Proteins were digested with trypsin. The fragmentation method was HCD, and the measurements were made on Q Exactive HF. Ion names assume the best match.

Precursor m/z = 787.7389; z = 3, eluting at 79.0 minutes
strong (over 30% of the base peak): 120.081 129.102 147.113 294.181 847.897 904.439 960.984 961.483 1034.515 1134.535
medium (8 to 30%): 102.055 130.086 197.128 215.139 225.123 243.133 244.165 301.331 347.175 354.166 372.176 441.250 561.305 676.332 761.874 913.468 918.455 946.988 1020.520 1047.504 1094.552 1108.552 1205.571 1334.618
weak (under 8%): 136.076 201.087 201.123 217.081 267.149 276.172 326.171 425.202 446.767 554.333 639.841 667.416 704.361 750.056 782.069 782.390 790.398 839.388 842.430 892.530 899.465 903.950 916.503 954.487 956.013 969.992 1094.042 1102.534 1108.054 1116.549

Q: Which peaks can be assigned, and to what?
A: b14++ at 847.897; imm(F) at 120.081; b16++ 13C at 961.483; b15++ at 904.439; b16++ at 960.984; y2 at 294.181; y1 at 147.113; b17++ at 1034.515; y1-H2O at 129.102; b12++ at 761.874; y3 at 441.250; y1-NH3 at 130.086; b18++ 13C at 1108.552; imm(E) at 102.055; b18++ at 1108.054; imm(Y) at 136.076; b11++ at 704.361; y5 at 667.416; y2-H2O at 276.172; y4 at 554.333; b10++ at 639.841; prec-NH3+++ at 782.069; y8 at 954.487; b14-NH3++ at 839.388

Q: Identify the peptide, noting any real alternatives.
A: YRQQGRNYIVEDGDIIFFK (almost certain)

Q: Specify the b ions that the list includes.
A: b10, b11, b12, b14, b15, b16, b17 and b18.